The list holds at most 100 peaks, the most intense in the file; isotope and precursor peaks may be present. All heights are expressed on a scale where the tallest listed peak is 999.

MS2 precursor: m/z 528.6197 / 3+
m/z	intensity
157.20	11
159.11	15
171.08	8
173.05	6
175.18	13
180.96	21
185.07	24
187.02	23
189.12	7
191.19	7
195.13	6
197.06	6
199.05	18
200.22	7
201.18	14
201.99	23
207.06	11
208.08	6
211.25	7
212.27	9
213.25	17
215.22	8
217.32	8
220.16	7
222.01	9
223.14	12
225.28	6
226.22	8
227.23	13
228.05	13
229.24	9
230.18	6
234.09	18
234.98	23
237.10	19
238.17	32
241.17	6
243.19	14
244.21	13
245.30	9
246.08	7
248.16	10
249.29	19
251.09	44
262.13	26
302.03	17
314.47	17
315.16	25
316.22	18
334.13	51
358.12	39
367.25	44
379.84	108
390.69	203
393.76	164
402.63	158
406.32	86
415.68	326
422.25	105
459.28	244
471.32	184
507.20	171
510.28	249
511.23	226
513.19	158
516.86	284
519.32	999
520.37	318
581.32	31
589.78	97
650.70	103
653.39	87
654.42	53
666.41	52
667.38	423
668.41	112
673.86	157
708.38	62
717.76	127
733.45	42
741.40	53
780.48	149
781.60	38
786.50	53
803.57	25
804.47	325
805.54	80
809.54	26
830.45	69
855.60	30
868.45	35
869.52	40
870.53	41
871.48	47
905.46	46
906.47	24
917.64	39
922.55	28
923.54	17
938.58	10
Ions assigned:
y2 +SK[Label:2H(4)]	238.17
y4 +PA	406.32
y5 +N	520.37
y6 +M[Oxidation]	667.38
y7 +I	780.48
y7++	390.69
b7	733.45
b7++	367.25
b8 +A	804.47
b8++	402.63
b9 +I	917.64
b9++	459.28
b11++ +M[Oxidation]N	589.78
b13++ +PA	673.86
b14++ +S	717.76
b8-H2O	786.50
b8-H2O++	393.76
y6 isotope	668.41
y7 isotope	781.60
b8 isotope	805.54
Best match: R[Label:13C(6)]PISADSAIM[Oxidation]NPASK[Label:2H(4)] (near certain)
Mods: a heavy SILAC label on R1, oxidation on M10 and a SILAC label on K15
Monoisotopic mass: 1582.8382 Da
Organism: Homo sapiens

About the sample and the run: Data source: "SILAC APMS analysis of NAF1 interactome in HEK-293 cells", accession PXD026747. Species: Homo sapiens. Conditions of this sample: strain: Flp-In T-REx 293; material: cells; time: 3 h induction. The proteins underwent trypsin digestion. Instrument: LTQ Orbitrap Elite. Fragments were measured at unit resolution, so match them within 0.5 m/z.